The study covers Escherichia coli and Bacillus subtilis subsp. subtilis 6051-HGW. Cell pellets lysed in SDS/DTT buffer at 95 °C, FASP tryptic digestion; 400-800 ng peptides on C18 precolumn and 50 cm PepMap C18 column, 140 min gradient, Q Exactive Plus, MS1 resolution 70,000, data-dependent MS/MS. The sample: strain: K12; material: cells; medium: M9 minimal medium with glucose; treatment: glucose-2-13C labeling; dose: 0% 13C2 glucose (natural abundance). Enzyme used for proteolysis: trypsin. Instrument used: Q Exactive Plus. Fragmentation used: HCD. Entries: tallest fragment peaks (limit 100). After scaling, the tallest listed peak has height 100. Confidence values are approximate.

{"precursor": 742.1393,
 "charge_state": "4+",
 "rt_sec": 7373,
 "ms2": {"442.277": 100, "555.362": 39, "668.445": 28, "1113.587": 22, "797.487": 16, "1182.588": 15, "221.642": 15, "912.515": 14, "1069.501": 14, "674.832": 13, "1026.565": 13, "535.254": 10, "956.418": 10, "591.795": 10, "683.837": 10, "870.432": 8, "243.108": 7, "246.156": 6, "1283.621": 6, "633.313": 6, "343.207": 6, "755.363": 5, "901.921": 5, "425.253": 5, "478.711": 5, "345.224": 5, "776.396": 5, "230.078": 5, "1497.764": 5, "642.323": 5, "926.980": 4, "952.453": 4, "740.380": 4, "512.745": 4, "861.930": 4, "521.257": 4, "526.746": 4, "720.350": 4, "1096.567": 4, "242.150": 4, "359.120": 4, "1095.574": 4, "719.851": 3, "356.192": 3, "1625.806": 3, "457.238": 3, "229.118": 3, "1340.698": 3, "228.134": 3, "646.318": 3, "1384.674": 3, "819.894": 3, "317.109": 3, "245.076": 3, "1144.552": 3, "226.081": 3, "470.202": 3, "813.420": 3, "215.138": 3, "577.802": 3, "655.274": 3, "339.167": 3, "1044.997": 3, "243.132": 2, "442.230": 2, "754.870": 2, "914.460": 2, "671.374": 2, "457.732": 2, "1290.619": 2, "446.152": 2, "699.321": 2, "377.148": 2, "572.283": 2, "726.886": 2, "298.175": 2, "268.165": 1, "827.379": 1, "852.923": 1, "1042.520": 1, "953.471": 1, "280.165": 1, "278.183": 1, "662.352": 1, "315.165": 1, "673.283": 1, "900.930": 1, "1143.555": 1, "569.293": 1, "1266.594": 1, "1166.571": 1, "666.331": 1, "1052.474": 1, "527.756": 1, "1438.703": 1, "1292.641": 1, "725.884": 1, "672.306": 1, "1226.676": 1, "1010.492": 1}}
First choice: AGNDANRQELLTTLQNLSNDELLPVAR
Probability: 0.99
Mods: none
Molecular formula: C124H209N39O45
Cleavages seen: 20 of 26
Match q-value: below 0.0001
From protein: Phosphoenolpyruvate carboxylase (ppc, Q8X743)
Neutral mass: 2964.528 Da
Fragment assignments:
  215.138 internal LT
  221.642 y4++
  226.081 b3-NH3+
  228.134 internal NL
  230.078 internal ND
  242.150 internal LQ
  243.108 b3+
  243.132 internal EL
  245.076 internal DE
  246.156 y2+
  268.165 internal PVA
  278.183 y5++
  315.165 internal NLS
  317.109 internal SND
  345.224 y3+
  356.192 internal LQN
  359.120 internal NDE
  425.253 y4-NH3+
  442.277 y4+
  446.152 internal SNDE
  457.238 internal TLQN
  470.202 b9-NH3++
  478.711 b9++
  526.746 b10-NH3++
  535.254 b10++
  555.362 y5+
  591.795 b11++
  633.313 b12-H2O++
  642.323 b12++
  662.352 y12-NH3++
  668.445 y6+
  683.837 b13-H2O++
  699.321 b7+
  725.884 y13-H2O++
  740.380 b14-H2O++
  797.487 y7+
  813.420 b15++
  827.379 b8+
  861.930 b16-NH3++
  870.432 b16++
  912.515 y8+
  926.980 b17++
  956.418 b9+
  1026.565 y9+
  1052.474 b10-NH3+
  1069.501 b10+
  1095.574 y10-H2O+
  1096.567 y10-NH3+
  1113.587 y10+
  1182.588 b11+
  1226.676 y11+
  1266.594 b12-NH3+
  1283.621 b12+
  1384.674 b13+
  1497.764 b14+
  1625.806 b15+